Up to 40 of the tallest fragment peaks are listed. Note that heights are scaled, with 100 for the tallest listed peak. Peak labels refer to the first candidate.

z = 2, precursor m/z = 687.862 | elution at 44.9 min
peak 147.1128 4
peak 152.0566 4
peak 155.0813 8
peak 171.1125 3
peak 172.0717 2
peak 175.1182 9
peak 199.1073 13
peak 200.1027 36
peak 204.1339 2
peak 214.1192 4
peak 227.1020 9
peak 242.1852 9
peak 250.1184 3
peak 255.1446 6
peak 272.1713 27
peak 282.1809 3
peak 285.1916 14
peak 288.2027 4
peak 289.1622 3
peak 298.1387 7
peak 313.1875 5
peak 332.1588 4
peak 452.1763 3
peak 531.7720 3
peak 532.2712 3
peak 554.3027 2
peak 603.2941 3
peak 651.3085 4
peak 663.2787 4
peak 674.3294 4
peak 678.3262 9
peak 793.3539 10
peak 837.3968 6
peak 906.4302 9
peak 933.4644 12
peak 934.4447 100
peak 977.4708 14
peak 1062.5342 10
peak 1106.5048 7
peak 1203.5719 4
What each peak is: 175.12 (y1+) | 272.17 (y2+) | 603.29 (y5+) | 674.33 (y6+) | 837.40 (y7+) | 934.44 (y8+) | 1062.53 (y9+) | 531.77 (y9++) | 200.10 (b3+) | 313.19 (b4+) | 255.14 (y2-NH3+) | 285.19 (a4+) | 199.11 (int. Q[Deamidated]P-CO) | 227.10 (int. Q[Deamidated]P) | 242.19 (int. LK) | 332.16 (int. PYA) | 663.28 (int. PYAAMQ[Deamidated]) | 532.27 (y9++ isotope)
First choice: AGALKPYAAMQ[Deamidated]PR (0.95)
Mods: deamidation on Q11; Elemental formula: C61H99N17O17S; Theoretical neutral mass: 1373.7126 Da; Cleavages seen: 8 of 12; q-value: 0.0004; Protein match: Extra-cytoplasmic Solute Receptor (bug, Q1LS60); Protein positions: 217-229; Protein's organism: Cupriavidus metallidurans; Order taken from the database: A1-A3, A9-Q11

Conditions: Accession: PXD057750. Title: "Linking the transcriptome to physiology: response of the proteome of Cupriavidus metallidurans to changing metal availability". Taxon: Cupriavidus metallidurans CH34. Sample details: medium: Tris-buffered mineral salt medium with sodium gluconate. The proteins had been digested by trypsin. Spectra were recorded on Orbitrap Exploris 480 using HCD fragmentation.